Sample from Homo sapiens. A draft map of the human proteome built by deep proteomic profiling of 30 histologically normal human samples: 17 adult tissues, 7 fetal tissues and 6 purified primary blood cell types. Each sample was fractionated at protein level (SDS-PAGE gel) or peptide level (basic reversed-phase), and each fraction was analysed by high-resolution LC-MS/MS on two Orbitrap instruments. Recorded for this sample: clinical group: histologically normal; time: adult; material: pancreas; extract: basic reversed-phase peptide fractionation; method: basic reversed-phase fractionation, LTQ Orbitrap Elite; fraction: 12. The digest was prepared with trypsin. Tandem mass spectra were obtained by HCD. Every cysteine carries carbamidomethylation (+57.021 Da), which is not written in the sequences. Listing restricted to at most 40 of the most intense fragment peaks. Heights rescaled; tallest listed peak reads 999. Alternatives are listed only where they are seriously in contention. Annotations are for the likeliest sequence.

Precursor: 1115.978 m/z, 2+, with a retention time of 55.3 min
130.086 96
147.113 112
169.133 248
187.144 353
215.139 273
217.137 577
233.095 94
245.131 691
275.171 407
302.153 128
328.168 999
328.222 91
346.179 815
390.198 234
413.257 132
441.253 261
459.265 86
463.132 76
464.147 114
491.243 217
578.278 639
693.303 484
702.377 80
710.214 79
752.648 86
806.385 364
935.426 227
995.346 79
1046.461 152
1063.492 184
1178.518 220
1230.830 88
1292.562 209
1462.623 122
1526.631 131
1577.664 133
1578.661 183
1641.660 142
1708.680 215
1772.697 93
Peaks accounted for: y1+ (147.113), y3+ (275.171), y4+ (390.198), y5+ (491.243), y6+ (578.278), y7+ (693.303), y8+ (806.385), y9+ (935.426), y10+ (1063.492), y11+ (1178.518), y12+ (1292.562), y14+ (1526.631), y15+ (1641.660), y16+ (1772.697), b2+ (245.131), b3+ (346.179), b4+ (459.265), y1-NH3+ (130.086), y10-NH3+ (1046.461), y14-CH4SO+ (1462.623), y15-CH4SO+ (1577.664), b3-H2O+ (328.168), b4-H2O+ (441.253), a2+ (217.137), int(TI-CO) (187.144), int(TI) (215.139), int(MT) (233.095), int(DSM[+15.9949]N) (464.147), y15-CH4SO+ isotope (1578.661)
Candidate: LMTIMDSM[+15.9949]NDQELDSTDGAK
Certainty: very high
Formula: C88H147N23O38S3; Calculated monoisotopic mass: 2229.9440 Da; Cleavages seen: 16 of 19